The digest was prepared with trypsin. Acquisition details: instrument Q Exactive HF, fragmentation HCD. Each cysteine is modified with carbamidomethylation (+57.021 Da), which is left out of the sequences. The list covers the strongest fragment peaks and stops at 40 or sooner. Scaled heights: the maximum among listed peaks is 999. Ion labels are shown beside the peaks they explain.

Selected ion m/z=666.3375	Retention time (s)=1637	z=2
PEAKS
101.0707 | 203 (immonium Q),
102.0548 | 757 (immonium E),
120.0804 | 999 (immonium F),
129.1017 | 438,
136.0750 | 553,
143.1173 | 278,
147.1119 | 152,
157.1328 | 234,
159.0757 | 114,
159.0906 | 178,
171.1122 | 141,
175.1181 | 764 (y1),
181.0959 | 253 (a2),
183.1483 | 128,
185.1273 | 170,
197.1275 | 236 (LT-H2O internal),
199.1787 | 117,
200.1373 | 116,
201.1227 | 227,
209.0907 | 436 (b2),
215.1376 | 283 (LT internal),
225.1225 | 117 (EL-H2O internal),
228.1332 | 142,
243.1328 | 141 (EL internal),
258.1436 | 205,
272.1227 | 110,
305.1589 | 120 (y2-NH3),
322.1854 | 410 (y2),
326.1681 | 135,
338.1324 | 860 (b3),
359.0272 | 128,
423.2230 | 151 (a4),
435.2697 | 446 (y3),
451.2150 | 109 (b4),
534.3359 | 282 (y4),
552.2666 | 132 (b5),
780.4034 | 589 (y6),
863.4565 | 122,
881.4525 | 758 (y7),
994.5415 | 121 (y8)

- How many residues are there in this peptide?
  11 amino acid residues.

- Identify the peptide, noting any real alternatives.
  [Gln->pyro-Glu]-QPELTDMVIFR (prob. 99%)

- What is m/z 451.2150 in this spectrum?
  What appears at m/z 451.2150 is b4, namely the first 4 residues (QPEL), charge 1+.

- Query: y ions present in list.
  y1, y2, y3, y4, y6, y7 and y8.

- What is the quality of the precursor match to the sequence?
  The theoretical value, m/z 666.3368, yields a relative error of +1.0 ppm.

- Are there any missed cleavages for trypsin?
  Count: 0.